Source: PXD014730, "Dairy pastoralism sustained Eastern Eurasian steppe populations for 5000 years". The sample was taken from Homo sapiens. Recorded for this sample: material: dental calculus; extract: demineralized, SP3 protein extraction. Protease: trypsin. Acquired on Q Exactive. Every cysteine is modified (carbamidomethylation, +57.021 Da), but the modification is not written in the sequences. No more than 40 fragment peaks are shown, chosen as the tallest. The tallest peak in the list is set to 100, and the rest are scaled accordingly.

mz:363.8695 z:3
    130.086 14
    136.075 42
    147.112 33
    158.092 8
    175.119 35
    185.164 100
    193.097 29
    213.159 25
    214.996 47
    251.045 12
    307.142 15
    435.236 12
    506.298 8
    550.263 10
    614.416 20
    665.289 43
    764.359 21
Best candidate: IVLVDN(deam)KCK
Conf.: 99%
Formula: C47H84N12O15S; Calculated mass: 1088.5900 Da; Error: -3.0 ppm; Share of listed intensity explained: 58%; Cleavages seen: 7 of 8; From protein: Immunoglobulin J chain (JCHAIN, P01591); Location: 28-36
Peak assignments:
y1-NH3	130.086
y1	147.112
a2	185.164
b2	213.159
y2	307.142
y3	435.236
y4	550.263
y5	665.289
y6	764.359